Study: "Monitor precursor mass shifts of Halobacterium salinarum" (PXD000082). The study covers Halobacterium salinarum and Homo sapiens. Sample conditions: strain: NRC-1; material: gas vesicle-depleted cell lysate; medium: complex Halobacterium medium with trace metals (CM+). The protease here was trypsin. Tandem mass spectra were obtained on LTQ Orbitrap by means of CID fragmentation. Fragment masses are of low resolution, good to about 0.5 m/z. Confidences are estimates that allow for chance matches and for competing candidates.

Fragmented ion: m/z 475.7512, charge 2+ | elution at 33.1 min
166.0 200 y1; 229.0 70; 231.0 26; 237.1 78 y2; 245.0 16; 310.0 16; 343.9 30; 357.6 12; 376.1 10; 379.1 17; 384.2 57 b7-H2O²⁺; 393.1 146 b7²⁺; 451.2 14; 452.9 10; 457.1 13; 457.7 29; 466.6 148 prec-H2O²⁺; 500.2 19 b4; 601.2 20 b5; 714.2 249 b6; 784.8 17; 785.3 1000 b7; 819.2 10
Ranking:
1. DRLDTLAF, 98%
Modifications: none
Formula: C42H67N11O14
Calculated mass: 949.4869 Da
Bonds covered: 4 of 7
Source protein: Ornithine carbamoyltransferase, catabolic (arcB, Q48296)
Location: 142-149
Species: Halobacterium salinarum
Termini: one end was not made by the enzyme
Residues the ladder does not order: D1-D4